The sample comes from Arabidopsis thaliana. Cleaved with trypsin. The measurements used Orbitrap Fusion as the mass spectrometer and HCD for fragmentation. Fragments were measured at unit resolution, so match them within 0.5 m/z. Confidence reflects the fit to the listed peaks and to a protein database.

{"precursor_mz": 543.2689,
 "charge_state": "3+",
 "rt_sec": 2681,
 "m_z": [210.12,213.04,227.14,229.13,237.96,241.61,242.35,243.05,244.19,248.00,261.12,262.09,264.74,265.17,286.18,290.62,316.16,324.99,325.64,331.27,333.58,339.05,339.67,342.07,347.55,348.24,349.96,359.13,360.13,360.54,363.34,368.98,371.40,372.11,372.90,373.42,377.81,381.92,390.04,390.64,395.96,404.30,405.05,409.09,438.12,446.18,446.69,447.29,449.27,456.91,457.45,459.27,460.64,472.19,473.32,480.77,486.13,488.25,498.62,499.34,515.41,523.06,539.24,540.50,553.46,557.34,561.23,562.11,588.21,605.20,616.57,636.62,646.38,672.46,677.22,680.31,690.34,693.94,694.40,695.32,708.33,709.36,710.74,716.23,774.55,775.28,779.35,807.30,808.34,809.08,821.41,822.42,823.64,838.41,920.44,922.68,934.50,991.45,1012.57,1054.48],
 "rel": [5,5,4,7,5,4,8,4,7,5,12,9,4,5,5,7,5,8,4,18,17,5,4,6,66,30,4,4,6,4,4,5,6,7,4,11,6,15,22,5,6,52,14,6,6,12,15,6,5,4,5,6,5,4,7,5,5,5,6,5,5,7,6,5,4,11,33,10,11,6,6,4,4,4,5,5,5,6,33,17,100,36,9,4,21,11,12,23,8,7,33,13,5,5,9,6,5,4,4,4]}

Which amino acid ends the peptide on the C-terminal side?
Arginine (R)

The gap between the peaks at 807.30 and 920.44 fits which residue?
For a gap of 113.14, the match is leucine or isoleucine (L/I), with residue mass 113.08.

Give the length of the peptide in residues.
The peptide is 14 residues long.

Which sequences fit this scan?
DRHNGNLLFDDVGR
P(correct): 0.99
Alternative assignments: none

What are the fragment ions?
708.33 = y6, 347.55 = b6^2+, 404.30 = b7^2+, 709.36 = y6 iso1, 561.23 = y5, 694.40 = b6, 821.41 = y7, 807.30 = b7, 331.27 = y3, 695.32 = b6 iso1, 822.42 = y7 iso1, 446.18 = y4, 562.11 = y5 iso1, 920.44 = b8, 808.34 = b7 iso1, 244.19 = a2, 409.09 = b3, 934.50 = y8